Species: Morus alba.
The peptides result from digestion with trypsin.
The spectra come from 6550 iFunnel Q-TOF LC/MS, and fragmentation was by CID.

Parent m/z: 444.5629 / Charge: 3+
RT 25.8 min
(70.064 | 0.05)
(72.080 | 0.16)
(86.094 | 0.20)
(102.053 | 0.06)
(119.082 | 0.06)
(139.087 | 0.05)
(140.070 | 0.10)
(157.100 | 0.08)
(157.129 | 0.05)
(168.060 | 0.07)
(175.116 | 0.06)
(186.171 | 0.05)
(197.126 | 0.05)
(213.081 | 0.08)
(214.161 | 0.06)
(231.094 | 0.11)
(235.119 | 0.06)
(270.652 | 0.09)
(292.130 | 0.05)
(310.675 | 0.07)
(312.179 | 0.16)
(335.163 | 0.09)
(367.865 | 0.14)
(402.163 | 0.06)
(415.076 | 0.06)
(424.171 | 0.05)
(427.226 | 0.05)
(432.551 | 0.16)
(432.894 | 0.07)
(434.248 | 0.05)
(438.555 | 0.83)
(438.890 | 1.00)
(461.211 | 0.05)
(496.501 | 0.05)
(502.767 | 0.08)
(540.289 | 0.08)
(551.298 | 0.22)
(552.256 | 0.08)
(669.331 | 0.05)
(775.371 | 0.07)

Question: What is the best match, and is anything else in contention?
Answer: ETPHVVELDHR 98%

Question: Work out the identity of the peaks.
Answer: y1 at 175.116 | y2 at 312.179 | y4 at 540.289 | y4(2+) at 270.652 | y5 at 669.331 | y5(2+) at 335.163 | y8(2+) at 502.767 | y9(2+) at 551.298 | y9(3+) at 367.865 | b2 at 231.094 | prec-H2O(3+) at 438.555 | prec-NH3(3+) at 438.890 | internal-PH at 235.119 | immonium P at 70.064 | immonium V at 72.080 | immonium L/I at 86.094